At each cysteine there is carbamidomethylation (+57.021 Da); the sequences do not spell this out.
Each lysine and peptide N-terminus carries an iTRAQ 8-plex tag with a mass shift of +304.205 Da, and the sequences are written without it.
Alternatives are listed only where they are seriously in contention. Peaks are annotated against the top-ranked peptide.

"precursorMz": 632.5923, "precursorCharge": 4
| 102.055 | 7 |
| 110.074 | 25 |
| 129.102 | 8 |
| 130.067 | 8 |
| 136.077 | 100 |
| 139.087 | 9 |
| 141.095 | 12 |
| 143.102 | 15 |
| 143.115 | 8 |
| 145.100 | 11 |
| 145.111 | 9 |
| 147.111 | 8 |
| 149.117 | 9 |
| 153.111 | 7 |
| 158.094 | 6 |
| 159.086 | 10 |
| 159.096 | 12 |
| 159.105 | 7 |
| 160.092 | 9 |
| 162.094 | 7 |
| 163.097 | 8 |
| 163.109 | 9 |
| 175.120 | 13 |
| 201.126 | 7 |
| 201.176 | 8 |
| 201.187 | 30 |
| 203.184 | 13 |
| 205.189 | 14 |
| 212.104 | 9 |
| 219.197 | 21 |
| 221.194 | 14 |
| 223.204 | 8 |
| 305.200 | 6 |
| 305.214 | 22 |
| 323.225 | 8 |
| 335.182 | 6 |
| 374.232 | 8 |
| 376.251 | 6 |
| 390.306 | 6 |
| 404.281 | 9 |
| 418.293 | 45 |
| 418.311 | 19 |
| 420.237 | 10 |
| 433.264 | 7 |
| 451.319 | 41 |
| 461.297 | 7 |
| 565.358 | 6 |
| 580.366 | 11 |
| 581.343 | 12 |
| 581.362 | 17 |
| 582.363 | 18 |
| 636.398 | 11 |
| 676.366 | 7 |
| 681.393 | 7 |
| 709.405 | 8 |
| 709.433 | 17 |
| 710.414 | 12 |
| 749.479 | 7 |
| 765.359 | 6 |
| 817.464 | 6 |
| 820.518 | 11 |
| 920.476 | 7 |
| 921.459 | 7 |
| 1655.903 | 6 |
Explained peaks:
mz,ion
451.319,y1 +K
565.358,y2 +N
636.398,y3 +A
749.479,y4 +L
820.518,y5 +A
1655.903,y13
418.293,b1 +L
581.362,b2 +Y
709.405,b3 +Q
390.306,a1
110.074,Imm-H
136.077,Imm-Y
305.214,cleaved tag
Candidate: LYQYPNFDGPHAALANK
Probability: 99%
Modifications: only the fixed ones
Calculated mass: 2526.3481 Da
Error: -3.2 ppm
Intensity explained: 37%
Cleavages seen: 9 of 16
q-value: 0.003
From protein: Eukaryotic translation initiation factor 2A (EIF2A, A0ABI7WQC4)
Position in protein: 208-224
Order not shown by the fragments: P5-A12

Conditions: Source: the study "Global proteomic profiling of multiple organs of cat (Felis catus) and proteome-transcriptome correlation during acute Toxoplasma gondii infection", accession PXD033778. The biological material was derived from Felis catus. Sample conditions: time: 7 days post-infection. The protease here was trypsin. Spectra from TripleTOF 5600.